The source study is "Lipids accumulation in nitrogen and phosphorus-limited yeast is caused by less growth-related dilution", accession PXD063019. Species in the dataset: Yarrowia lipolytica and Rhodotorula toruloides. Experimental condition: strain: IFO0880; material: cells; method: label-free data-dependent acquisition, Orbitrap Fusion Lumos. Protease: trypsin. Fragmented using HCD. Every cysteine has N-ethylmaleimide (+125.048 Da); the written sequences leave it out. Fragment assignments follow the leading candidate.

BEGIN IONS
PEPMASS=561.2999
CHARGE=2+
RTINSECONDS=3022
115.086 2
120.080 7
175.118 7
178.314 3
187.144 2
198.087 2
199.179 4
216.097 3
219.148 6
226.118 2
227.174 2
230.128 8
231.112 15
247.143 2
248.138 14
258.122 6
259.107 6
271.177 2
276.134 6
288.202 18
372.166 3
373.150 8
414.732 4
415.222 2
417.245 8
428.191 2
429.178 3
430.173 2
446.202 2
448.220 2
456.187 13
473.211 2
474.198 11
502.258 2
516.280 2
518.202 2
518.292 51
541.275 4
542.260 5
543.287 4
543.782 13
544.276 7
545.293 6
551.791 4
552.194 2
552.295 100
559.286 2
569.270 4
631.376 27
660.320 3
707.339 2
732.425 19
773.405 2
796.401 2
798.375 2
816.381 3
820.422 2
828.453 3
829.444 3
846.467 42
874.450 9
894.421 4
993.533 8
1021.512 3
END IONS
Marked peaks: 175.118 y(1) +R, 288.202 y(2) +L, 417.245 y(3) +E, 518.292 y(4) +T, 631.376 y(5) +I, 732.425 y(6) +T, 846.467 y(7) +N, 993.533 y(8) +F, 276.134 b(2) +QF, 271.177 y(2)-NH3, 828.453 y(7)-H2O, 829.444 y(7)-NH3, 414.732 y(7)-H2O²⁺, 415.222 y(7)-NH3²⁺, 258.122 b(2)-H2O, 259.107 b(2)-NH3, 372.166 b(3)-H2O, 373.150 b(3)-NH3, 473.211 b(4)-H2O, 474.198 b(4)-NH3, 816.381 b(7)-H2O, 248.138 a(2), 552.295 precursor-H2O²⁺, 198.087 internal NT-H2O, 216.097 internal NT, 120.080 immonium F
Sequences that fit:
1) QFNTITELR (99%)
Modifications: none; Calculated mass: 1120.5877 Da; Error: -2.2 ppm; Bond coverage: 8 of 8; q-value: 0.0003; Observed mass: 1120.585 Da